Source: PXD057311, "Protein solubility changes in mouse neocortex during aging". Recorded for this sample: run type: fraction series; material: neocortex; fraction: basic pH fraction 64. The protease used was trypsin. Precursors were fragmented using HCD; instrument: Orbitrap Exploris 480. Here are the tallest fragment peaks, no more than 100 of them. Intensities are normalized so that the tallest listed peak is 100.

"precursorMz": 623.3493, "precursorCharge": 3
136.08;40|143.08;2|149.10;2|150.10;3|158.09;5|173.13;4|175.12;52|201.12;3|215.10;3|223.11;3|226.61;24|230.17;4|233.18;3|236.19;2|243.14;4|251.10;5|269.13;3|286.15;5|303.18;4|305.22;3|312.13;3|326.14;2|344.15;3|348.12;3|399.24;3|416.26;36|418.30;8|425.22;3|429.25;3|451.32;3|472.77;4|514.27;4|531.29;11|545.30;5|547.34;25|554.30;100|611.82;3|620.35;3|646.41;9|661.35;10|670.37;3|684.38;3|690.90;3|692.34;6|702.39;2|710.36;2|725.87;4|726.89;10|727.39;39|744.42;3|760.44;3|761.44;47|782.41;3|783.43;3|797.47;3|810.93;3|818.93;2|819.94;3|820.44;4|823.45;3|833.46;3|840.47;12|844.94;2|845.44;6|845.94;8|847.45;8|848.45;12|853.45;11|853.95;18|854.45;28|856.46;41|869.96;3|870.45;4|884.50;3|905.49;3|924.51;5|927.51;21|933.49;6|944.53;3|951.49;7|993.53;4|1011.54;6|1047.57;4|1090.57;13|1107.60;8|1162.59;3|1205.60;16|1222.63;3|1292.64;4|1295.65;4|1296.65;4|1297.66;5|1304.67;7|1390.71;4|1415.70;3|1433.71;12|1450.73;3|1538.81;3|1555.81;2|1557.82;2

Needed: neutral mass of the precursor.
The value is 1867.026 Da, the product of (m/z − 1.00728) and 3.

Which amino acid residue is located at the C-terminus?
Arginine, symbol R.

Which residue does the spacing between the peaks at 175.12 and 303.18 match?
Gap: 128.06 | Match: glutamine (Q) | Residue mass: 128.06

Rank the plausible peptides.
(tmtpro)-LEVDYSIGRDIQR
Confidence: near certain, 99%

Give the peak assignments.
136.08 is immonium Y; 158.09 is y1-17; 173.13 is internal-SI-28; 175.12 is y1; 201.12 is internal-SI; 215.10 is internal-VD; 223.11 is internal-YS-28; 251.10 is internal-YS; 286.15 is y2-17; 303.18 is y2; 305.22 is cleaved tag; 326.14 is internal-EVD-18; 344.15 is internal-EVD; 399.24 is y3-17; 416.26 is y3; 418.30 is b1; 429.25 is y7^2; 472.77 is y8^2; 514.27 is y4-17; 531.29 is y4; 545.30 is y9-18^2; 547.34 is b2; 554.30 is y9^2; 611.82 is y10^2; 646.41 is b3; 661.35 is y11^2; 670.37 is y5-17; 725.87 is y12^2; 726.89 is b10^2; 727.39 is y6-17; 744.42 is y6; 761.44 is b4; 783.43 is b11^2; 840.47 is y7-17; 847.45 is b12^2; 924.51 is b5; 927.51 is y8-17; 944.53 is y8; 993.53 is b6-18; 1011.54 is b6; 1090.57 is y9-17; 1107.60 is y9; 1205.60 is y10-17; 1222.63 is y10; 1304.67 is y11-17; 1433.71 is y12-17; 1450.73 is y12

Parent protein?
COP9 signalosome complex subunit 7a (Cops7a, Q9CZ04), residues 152 to 164.

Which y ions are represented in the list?
y1, y2, y3, y4, y6, y7, y8, y9, y10, y11 and y12.

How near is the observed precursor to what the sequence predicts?
The calculated m/z comes out at 623.3447, for an error of +7.3 ppm.

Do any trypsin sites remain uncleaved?
1; cleavage was missed after R9.